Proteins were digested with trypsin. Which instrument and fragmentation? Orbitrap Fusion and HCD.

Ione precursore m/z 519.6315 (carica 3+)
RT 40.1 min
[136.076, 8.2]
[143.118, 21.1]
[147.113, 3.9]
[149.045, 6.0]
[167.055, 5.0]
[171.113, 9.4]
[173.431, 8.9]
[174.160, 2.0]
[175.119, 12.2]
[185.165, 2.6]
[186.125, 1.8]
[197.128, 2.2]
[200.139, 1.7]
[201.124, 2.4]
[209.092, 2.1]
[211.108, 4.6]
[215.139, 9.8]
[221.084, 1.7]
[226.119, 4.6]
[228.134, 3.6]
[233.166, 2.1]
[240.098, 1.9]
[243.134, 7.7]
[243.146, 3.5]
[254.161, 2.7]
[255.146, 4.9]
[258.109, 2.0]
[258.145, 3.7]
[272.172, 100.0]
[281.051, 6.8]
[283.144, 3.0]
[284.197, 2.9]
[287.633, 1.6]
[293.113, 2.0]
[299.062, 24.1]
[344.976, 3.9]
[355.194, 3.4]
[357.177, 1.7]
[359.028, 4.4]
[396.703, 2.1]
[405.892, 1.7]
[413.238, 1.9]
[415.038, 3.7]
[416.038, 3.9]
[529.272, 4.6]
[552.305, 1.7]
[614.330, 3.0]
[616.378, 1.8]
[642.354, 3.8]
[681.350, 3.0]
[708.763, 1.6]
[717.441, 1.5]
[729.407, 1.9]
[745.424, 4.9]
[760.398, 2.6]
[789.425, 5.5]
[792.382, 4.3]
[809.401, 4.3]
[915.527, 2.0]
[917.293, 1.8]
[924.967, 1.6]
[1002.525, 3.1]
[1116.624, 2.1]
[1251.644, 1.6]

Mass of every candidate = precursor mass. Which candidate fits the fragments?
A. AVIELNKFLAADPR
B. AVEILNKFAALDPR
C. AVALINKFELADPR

Answer: A
Matched ions (b and y): 9 for A, 7 for B and 3 for C.

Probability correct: 99%
Fragment ions: 272.17: y2, 143.12: a2, 175.12: y1, 215.14: internal IE-CO, 171.11: b2, 243.13: internal IE, 789.43: y7, 255.15: y2-NH3, 529.27: y5, 642.35: y6, 228.13: internal LN, 243.15: internal NK, 284.20: b3, 254.16: y2-H2O, 915.53: b8, 258.11: internal AAD, 413.24: b4, 357.18: internal ELN, 200.14: internal LN-CO